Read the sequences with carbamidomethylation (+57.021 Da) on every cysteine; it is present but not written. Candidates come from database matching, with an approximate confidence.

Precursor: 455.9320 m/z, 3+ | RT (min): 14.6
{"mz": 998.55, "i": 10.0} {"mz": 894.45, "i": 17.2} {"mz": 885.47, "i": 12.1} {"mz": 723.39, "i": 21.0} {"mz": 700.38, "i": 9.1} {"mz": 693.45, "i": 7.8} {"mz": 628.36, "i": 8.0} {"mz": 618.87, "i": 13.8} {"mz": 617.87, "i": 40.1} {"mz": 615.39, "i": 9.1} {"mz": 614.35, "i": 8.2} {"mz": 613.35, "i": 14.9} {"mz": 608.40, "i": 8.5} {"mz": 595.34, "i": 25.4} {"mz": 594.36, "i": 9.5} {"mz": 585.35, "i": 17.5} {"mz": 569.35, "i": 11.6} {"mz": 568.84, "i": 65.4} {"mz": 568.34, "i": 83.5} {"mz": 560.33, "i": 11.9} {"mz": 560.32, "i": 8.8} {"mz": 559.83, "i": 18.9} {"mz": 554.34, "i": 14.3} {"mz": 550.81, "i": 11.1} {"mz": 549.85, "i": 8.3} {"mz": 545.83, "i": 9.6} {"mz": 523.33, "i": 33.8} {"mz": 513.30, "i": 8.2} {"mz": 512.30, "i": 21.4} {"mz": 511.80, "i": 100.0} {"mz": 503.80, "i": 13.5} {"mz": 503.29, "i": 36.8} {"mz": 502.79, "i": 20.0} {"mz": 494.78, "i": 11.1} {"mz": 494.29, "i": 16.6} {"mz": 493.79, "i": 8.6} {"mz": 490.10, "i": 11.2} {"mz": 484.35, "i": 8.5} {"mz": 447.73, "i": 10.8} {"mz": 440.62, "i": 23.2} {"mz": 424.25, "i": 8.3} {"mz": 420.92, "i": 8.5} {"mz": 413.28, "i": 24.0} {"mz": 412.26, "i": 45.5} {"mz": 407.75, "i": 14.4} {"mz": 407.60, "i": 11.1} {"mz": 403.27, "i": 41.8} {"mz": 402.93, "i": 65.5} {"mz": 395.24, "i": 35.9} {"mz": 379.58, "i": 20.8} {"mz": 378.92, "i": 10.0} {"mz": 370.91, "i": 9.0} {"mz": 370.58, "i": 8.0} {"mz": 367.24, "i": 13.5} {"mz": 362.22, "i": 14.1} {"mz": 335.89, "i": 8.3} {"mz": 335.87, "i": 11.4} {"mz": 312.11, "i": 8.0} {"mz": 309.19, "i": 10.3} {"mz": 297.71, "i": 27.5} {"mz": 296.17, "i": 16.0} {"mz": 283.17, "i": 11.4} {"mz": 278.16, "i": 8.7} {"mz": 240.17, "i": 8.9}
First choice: HGTVKAENGKLVI
Chance of being right: 0.99
Modified residues: none | Calculated mass: 1364.7776 Da | Precursor error: -2.5 ppm | Intensity explained: 40% | Backbone bonds with an ion: 9 of 12 | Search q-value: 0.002
What each peak is: 278.16: b3-H2O, 296.17: b3, 297.71: b6^2+, 362.22: b7^2+, 367.24: a4, 395.24: b4, 412.26: b12^3+, 447.73: b9^2+, 502.79: b10-H2O^2+, 511.80: b10^2+, 523.33: b5, 568.34: b11^2+, 594.36: b6, 617.87: b12^2+, 723.39: b7, 894.45: b9

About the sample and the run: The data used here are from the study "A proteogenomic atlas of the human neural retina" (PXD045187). Derived from Homo sapiens. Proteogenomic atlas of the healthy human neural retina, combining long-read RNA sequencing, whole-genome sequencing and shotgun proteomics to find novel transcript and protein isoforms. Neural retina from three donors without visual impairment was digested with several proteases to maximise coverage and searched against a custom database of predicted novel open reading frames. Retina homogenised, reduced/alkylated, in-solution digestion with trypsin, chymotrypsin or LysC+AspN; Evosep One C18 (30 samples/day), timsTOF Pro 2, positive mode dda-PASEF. Sample details: material: neural retina; clinical group: healthy (no visual impairment). The digestion used chymotrypsin. Instrument | timsTOF Pro 2. Fragment m/z values are accurate only to about 0.5.